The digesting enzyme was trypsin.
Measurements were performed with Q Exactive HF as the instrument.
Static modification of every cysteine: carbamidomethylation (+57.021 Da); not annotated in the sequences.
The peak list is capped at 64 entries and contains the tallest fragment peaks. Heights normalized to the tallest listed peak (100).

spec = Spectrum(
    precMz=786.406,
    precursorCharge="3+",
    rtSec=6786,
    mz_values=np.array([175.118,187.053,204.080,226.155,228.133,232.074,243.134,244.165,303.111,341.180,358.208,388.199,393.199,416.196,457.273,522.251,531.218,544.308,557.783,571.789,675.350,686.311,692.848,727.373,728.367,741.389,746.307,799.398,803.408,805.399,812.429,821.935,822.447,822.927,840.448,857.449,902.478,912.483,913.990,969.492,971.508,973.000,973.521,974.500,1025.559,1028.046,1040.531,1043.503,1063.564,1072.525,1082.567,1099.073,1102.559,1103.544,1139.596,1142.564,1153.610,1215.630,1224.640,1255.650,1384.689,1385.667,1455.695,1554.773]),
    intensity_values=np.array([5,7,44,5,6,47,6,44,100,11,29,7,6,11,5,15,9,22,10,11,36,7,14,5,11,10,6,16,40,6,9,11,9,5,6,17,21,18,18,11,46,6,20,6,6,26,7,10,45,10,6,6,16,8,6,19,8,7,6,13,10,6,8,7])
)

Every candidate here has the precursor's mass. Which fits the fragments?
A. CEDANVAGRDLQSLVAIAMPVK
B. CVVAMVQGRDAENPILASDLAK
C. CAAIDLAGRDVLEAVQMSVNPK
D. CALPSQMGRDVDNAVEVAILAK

The answer is C.

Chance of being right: 99%
Annotated peaks: a2 204.08; y2-H2O 226.16; int(VQ) 228.13; b2 232.07; int(LE) 243.13; y2 244.17; b3 303.11; y3-NH3 341.18; y3 358.21; a4 388.20; y7-H2O(2+) 393.20; b4 416.20; y4 457.27; b10(2+) 522.25; b5 531.22; y5 544.31; b11(2+) 571.79; y6 675.35; b13(2+) 692.85; b14(2+) 728.37; y7 803.41; y15(2+) 821.94; y16(2+) 857.45; y8 902.48; y17(2+) 913.99; y18(2+) 971.51; y9 973.52; y19(2+) 1028.05; b10 1043.50; y20(2+) 1063.56; y21(2+) 1099.07; y10 1102.56; b11 1142.56; y11 1215.63; b12 1255.65; b13 1384.69; b15 1554.77